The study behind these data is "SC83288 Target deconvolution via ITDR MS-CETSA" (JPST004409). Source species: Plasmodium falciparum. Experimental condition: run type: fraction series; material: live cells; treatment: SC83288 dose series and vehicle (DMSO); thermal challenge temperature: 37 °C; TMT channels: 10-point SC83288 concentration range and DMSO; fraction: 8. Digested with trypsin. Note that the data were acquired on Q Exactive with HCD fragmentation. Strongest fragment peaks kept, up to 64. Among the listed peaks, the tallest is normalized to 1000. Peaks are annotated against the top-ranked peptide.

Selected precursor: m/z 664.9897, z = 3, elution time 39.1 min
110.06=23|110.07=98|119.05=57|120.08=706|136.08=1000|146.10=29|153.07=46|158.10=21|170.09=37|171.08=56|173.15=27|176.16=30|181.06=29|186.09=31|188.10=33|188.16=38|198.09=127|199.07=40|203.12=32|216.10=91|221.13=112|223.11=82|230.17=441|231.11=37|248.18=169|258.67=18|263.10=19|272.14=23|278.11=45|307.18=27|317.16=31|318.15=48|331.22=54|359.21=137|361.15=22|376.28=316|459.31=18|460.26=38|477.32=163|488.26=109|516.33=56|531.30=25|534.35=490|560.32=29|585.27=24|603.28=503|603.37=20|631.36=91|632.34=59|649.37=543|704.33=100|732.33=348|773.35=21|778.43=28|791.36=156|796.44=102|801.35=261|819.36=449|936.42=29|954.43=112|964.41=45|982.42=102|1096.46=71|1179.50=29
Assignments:
| m/z | ion |
|---|---|
| 120.08 | immonium F |
| 136.08 | immonium Y |
| 188.10 | internal-NT-CO |
| 198.09 | internal-NT-H2O |
| 216.10 | internal-NT |
| 230.17 | tag ion |
| 258.67 | y3-H2O^2 |
| 263.10 | internal-FN[+0.9840] |
| 278.11 | internal-YN |
| 331.22 | a1 |
| 359.21 | b1 |
| 376.28 | y1 |
| 459.31 | y2-H2O |
| 460.26 | a2 |
| 477.32 | y2 |
| 488.26 | b2 |
| 516.33 | y3-H2O |
| 534.35 | y3 |
| 585.27 | b3-H2O |
| 603.28 | b3 |
| 631.36 | y4-H2O |
| 632.34 | y4-NH3 |
| 649.37 | y4 |
| 704.33 | a4 |
| 732.33 | b4 |
| 778.43 | y5-H2O |
| 791.36 | a5 |
| 796.44 | y5 |
| 801.35 | b5-H2O |
| 819.36 | b5 |
| 954.43 | a6 |
| 964.41 | b6-H2O |
| 982.42 | b6 |
| 1096.46 | b7 |
| 1179.50 | b8-H2O |
Top hit: [+229.1629]-EQ[+0.9840]DESYNTFN[+0.9840]GTK[+229.1629]
Match confidence: confident, 99%
Mods: a TMT 6/10/11-plex tag on the N-terminus, deamidation on Q2, deamidation on N10 and a TMT 6/10/11-plex tag on K13 | Theoretical neutral mass: 1991.9366 Da | Intensity explained: 84% | Bond coverage: 12 of 12 | Residues the ladder does not order: none